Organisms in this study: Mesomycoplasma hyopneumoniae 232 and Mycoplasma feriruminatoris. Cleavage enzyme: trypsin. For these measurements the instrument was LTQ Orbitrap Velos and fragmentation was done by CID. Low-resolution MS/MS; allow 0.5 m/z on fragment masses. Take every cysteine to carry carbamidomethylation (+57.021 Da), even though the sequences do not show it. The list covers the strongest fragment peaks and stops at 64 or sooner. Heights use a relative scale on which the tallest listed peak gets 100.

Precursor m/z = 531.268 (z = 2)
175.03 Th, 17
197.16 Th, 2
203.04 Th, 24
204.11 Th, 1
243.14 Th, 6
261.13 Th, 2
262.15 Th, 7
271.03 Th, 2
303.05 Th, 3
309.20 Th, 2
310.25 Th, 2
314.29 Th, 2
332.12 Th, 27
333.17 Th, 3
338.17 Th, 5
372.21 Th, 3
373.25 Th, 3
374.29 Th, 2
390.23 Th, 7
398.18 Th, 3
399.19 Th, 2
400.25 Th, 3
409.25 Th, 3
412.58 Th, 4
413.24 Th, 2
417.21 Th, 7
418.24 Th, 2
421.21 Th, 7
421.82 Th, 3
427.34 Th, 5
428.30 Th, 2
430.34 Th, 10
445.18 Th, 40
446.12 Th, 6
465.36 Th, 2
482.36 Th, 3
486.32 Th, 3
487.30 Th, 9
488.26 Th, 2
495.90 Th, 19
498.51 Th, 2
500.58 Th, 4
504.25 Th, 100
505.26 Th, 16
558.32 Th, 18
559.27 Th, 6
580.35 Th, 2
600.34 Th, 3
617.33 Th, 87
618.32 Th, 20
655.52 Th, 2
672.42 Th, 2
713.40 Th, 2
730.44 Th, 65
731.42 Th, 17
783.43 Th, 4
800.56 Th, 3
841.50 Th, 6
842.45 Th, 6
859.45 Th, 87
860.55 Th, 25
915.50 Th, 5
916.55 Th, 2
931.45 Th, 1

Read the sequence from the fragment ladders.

With m/z 531.268 and charge 2+, the precursor has a neutral mass of 1060.521 Da.

y ladder from the C-terminus, baseline water + proton = 19.018:
y2 262.15: +243.13 = a gap that may be D + K/Q, or E + N, or G + W, or R + S (this step gives no order)
y3 390.23: +128.08 = K/Q
y4 504.25: +114.02 = N
y5 617.33: +113.08 = L/I
y6 730.44: +113.11 = L/I
y7 859.45: +129.01 = E
Last y -> MH+ (whole peptide): 202.08 = a gap that may be A + M, or D + S, or T + T (this step gives no order)

Stepping through the b ions from the N-terminus, beginning from a proton (1.007):
b2 203.04: +202.03 = a gap that may be A + M, or D + S, or T + T (this step gives no order)
b3 332.12: +129.08 = E
b4 445.18: +113.06 = L/I
b5 558.32: +113.14 = L/I
b6 672.42: +114.10 = N
b7 800.56: +128.14 = K/Q
b8 915.50: +114.94 = D
What remains between the final b ion and the whole peptide (MH+, less water)? 128.02 = K/Q

Sequence with mass gaps: [202.03]ELLN(K/Q)D(K/Q). L stands for leucine or isoleucine, which have the same mass.

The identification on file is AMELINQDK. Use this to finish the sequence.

Gap 202.03 -> AM (202.078)
Whole peptide: calculated 1060.522 Da, measured 1060.521.

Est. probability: 0.99
Fragment matches:
175.03	a2
203.04	b2
262.15	y2
309.20	y5 2+
332.12	b3
372.21	y3-H2O
390.23	y3
417.21	a4
427.34	b4-H2O
428.30	b4-H2O isotope
430.34	y7 2+
445.18	b4
446.12	b4 isotope
486.32	y4-H2O
495.90	y8 2+
504.25	y4
505.26	y4 isotope
558.32	b5
559.27	b5 isotope
600.34	y5-NH3
617.33	y5
618.32	y5 isotope
672.42	b6
730.44	y6
731.42	y6 isotope
783.43	b7-NH3
800.56	b7
841.50	y7-H2O
859.45	y7
860.55	y7 isotope
915.50	b8
916.55	b8 isotope